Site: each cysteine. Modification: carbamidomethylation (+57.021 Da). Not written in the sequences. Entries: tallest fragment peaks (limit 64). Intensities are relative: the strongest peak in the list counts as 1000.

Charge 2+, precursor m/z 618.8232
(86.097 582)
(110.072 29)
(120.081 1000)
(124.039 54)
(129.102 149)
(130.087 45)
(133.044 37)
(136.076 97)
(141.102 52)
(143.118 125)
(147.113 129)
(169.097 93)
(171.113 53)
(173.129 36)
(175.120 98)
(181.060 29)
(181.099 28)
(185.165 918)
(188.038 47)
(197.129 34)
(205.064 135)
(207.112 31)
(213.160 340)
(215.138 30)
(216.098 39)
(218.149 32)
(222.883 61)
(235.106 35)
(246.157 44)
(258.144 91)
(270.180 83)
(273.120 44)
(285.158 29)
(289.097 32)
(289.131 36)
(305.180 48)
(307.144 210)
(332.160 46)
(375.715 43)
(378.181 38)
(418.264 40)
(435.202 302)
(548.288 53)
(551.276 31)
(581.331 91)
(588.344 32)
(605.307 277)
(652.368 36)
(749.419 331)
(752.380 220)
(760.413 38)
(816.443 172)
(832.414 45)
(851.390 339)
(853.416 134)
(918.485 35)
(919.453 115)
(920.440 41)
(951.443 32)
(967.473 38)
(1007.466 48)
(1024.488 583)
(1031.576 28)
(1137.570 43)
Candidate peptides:
* VLGNTFGIGACK, probability 99%
Mods: only the fixed ones; Elemental formula: C54H89N15O16S; Calculated monoisotopic mass: 1235.6332 Da; Mass error: -1.1 ppm; Share of listed intensity explained: 68%; Bonds covered: 11 of 11; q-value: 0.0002; Measured neutral mass: 1235.632 Da
Peak assignments: 147.113 y1, 307.144 y2, 378.181 y3, 435.202 y4, 548.288 y5, 605.307 y6, 752.380 y7, 853.416 y8, 967.473 y9, 1024.488 y10, 1137.570 y11, 213.160 b2, 270.180 b3, 129.102 y1-H2O, 130.087 y1-NH3, 289.131 y2-H2O, 1007.466 y10-NH3, 185.165 a2, 143.118 internal LG-CO, 171.113 internal LG, 216.098 internal NT, 273.120 internal GNT, 285.158 internal LGN, 289.097 internal GAC, 86.097 immonium L/I, 120.081 immonium F, 133.044 immonium C(cam)

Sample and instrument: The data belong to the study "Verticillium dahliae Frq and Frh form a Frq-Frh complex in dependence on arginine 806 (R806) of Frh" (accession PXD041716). Species sampled: Verticillium dahliae JR2. Conditions of this sample: strain: JR2; material: mycelium; medium: simulated xylem medium; time: 2 days; extract: GFP pull-down eluate. Protease used: trypsin. Mass spectrometer used: Q Exactive HF. Where isotope peaks gave a fragment's charge, it was converted to its singly charged m/z.